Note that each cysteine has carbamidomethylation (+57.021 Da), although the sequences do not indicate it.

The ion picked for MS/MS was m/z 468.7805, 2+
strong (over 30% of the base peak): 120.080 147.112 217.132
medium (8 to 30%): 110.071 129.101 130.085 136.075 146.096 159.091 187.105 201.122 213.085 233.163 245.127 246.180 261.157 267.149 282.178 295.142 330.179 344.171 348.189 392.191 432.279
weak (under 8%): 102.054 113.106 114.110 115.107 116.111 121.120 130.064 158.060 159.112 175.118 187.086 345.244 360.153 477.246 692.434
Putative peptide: PFFLSVVK [0.99]
Mods: none
Explained intensity: 75%
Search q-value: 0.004
Observed mass: 935.546 Da
Order not shown by the fragments: P1-F2
Peaks accounted for: 120.080 [F immonium], 217.132 [a2], 147.112 [y1], 245.127 [b2], 246.180 [y2], 330.179 [internal FLS-H2O], 129.101 [y1-H2O], 130.085 [y1-NH3], 295.142 [internal FF], 267.149 [internal FF-CO], 261.157 [internal FL], 348.189 [internal FLS], 233.163 [internal FL-CO], 432.279 [y4], 392.191 [b3], 201.122 [internal LS], 187.105 [internal SV], 345.244 [y3], 692.434 [y6], 159.112 [internal SV-CO]

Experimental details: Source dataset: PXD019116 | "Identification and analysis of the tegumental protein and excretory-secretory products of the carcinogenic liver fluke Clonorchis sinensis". Species in the dataset: Rattus norvegicus and Clonorchis sinensis. Protease for the digest: trypsin. Data were collected on LTQ Orbitrap Elite.